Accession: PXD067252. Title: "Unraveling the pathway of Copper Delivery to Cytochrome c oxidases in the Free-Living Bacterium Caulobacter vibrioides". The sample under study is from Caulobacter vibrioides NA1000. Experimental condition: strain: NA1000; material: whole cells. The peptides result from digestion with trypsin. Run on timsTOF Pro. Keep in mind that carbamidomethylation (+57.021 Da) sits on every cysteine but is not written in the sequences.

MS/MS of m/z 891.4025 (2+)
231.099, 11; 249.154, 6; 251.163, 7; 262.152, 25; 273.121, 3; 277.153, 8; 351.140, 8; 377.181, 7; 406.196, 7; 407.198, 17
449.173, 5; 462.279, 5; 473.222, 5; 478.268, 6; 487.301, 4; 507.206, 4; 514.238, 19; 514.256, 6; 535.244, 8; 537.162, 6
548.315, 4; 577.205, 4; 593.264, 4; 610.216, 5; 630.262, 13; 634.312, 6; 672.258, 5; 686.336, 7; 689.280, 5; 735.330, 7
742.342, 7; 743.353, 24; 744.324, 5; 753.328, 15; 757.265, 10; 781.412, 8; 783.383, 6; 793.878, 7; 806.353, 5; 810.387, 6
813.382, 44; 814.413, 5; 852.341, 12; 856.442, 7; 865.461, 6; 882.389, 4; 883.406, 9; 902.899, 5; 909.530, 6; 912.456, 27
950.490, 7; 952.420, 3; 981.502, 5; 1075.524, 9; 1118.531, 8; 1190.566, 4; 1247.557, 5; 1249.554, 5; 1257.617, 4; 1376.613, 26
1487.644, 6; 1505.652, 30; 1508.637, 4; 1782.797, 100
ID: YLEEGDYVALDHDSR
Assignment confidence: very strong
Close rivals: -
Mods: none
Precursor error: +0.0 ppm
Intensity explained: 44%
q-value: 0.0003
Protein match: Glutamine--fructose-6-phosphate aminotransferase [isomerizing] (glmS, Q9ABV2)
Position in protein: 205-219
Measured neutral mass: 1780.790 Da
Cleavage: one end was not made by the enzyme
Fragment ions: 262.152 y_2, 277.153 b_2, 377.181 y_3, 406.196 b_3, 407.198 y_7++, 514.238 y_4, 535.244 b_4, 689.280 b_6-H2O, 742.342 y_6, 744.324 y_13-H2O++, 753.328 y_13++, 813.382 y_7, 852.341 b_7-H2O, 882.389 prec-H2O++, 912.456 y_8, 1075.524 y_9, 1190.566 y_10, 1247.557 y_11, 1376.613 y_12, 1487.644 y_13-H2O, 1505.652 y_13